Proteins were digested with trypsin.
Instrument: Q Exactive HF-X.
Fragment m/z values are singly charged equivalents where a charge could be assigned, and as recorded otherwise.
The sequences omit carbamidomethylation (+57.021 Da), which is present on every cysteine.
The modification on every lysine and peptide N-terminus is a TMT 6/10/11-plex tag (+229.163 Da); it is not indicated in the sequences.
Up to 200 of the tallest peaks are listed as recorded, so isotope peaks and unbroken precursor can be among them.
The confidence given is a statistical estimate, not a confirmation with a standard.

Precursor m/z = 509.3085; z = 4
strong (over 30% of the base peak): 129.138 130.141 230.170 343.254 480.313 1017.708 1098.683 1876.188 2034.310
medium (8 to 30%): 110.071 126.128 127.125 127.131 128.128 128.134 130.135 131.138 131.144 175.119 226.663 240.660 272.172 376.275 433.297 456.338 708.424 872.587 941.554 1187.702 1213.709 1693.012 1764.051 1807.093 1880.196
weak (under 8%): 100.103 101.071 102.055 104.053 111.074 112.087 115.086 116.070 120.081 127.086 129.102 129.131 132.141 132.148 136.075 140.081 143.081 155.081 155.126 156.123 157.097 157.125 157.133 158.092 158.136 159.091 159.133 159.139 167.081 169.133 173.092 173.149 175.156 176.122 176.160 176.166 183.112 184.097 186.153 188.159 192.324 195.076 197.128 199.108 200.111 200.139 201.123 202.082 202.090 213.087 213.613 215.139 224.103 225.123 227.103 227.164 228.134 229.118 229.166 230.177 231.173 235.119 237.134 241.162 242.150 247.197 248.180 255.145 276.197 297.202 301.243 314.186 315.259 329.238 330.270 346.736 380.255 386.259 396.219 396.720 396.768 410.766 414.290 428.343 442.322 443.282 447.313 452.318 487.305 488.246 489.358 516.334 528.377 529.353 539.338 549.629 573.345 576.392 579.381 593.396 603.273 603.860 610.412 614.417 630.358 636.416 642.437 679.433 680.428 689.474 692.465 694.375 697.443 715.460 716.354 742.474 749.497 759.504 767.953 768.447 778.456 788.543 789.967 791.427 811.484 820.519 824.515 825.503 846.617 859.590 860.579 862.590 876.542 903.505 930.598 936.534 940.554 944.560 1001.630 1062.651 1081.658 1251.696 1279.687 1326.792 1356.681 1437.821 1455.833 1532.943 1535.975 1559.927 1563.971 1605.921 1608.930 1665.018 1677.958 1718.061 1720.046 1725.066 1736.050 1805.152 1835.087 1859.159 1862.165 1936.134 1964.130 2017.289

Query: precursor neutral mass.
First m/z − 1.00728, then × 4: 2033.205 Da.

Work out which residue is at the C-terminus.
Arginine, written R.

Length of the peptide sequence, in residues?
13 residues.

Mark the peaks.
y1 +R	175.119
y4 +QKV	759.504
y4 2+	380.255
y5 +I	872.587
y6 +E	1001.630
y7 +P	1098.683
y8 +D	1213.709
y9 +I	1326.792
y10 +E	1455.833
b1 +L	343.254
b2 +H	480.313
b2 2+	240.660
b3 +V	579.381
b4 +E	708.424
b6 +ID	936.534
y1-NH3	158.092
y3-NH3	614.417
y4-NH3	742.474
y7-NH3	1081.658
y10-H2O	1437.821
a1	315.259
a2	452.318
a4	680.428
int PEIQK	825.503
immonium Q	101.071
immonium E	102.055
immonium H	110.071
immonium R-NH3	112.087
tag ion	230.170
reporter ion	126.128
reporter ion	127.125
reporter ion	127.131
reporter ion	128.128
reporter ion	128.134
reporter ion	129.131
reporter ion	129.138
reporter ion	130.135
reporter ion	130.141
reporter ion	131.138
reporter ion	131.144
immonium H M+1	111.074
reporter ion M+1	132.141
reporter ion M+1	132.148
y1 M+1	176.122
tag ion M+1	231.173
b2 2+ M+1	241.162

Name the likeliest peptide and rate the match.
LHVEIDPEIQKVR, 99%

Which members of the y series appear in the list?
y1, y4, y5, y6, y7, y8, y9 and y10.

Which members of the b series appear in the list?
b1, b2, b3, b4 and b6.